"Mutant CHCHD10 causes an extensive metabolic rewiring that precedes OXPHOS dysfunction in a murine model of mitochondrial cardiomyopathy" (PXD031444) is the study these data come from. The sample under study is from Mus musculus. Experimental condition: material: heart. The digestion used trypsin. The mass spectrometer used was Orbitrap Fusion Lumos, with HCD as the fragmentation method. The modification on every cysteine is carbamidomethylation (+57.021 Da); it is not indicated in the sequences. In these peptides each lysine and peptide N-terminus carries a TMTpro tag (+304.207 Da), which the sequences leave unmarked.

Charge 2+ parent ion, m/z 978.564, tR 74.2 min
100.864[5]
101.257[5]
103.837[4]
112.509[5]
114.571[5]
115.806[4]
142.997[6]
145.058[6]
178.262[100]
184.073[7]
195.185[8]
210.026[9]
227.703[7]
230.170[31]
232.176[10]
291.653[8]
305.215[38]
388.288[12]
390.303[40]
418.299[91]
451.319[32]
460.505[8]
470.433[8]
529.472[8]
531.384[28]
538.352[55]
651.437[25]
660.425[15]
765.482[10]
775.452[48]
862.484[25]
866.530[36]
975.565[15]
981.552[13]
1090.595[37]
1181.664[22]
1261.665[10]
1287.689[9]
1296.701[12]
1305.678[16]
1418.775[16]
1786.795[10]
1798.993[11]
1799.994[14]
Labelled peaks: y1 at 451.319 | y2 at 538.352 | y3 at 651.437 | y4 at 765.482 | y5 at 866.530 | y6 at 981.552 | y8 at 1181.664 | y9 at 1296.701 | b1 at 418.299 | b2 at 531.384 | b3 at 660.425 | b4 at 775.452 | b5 at 862.484 | b6 at 975.565 | b7 at 1090.595 | b9 at 1305.678 | b10 at 1418.775 | b9-H2O at 1287.689 | a1 at 390.303 | intact tag at 305.215
Peptide: ILEDSLDTNLSK, 0.99
Modifications: only the fixed ones
Monoisotopic mass: 1955.1072 Da
Bonds covered: 11 of 11
Protein match: Pentatricopeptide repeat-containing protein 2, mitochondrial (Ptcd2, Q8R3K3)
Precursor neutral mass: 1955.113 Da
Order taken from the database: none